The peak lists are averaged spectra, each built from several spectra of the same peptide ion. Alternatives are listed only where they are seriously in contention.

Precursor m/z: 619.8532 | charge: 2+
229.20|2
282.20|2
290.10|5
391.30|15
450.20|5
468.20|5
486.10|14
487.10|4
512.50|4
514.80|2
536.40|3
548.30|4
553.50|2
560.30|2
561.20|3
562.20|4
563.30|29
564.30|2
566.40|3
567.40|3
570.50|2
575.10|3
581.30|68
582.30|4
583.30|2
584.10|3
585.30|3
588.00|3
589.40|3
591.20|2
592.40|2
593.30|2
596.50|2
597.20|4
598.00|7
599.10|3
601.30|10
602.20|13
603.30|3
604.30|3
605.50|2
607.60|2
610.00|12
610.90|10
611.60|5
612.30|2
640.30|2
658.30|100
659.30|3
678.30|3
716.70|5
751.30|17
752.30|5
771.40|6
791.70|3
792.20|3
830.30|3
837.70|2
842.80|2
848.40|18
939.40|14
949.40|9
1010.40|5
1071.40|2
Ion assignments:
| m/z | ion |
|---|---|
| 282.20 | b3-H2O |
| 290.10 | y3 |
| 391.30 | y4 |
| 450.20 | b5-H2O |
| 468.20 | b5 |
| 486.10 | y5-H2O |
| 487.10 | y5-H2O 13C |
| 561.20 | y6 |
| 563.30 | b6-H2O |
| 581.30 | b6 |
| 582.30 | b6 13C |
| 640.30 | y7-H2O |
| 658.30 | y7 |
| 659.30 | y7 13C |
| 678.30 | b7 |
| 771.40 | y8 |
| 848.40 | b9 |
| 939.40 | y10 |
| 949.40 | b10 |
Shortlist: {"ISVPALPGLTPSS": "99%"}
Modifications: none | Molecular formula: C56H95N13O18 | Theoretical neutral mass: 1237.6918 Da | Backbone bonds with an ion: 6 of 12 | Taxon: Rattus norvegicus

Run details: The biological source of the sample is Rattus norvegicus. Fragmentation method: CID. The fragment scans are low resolution (about ±0.5 m/z).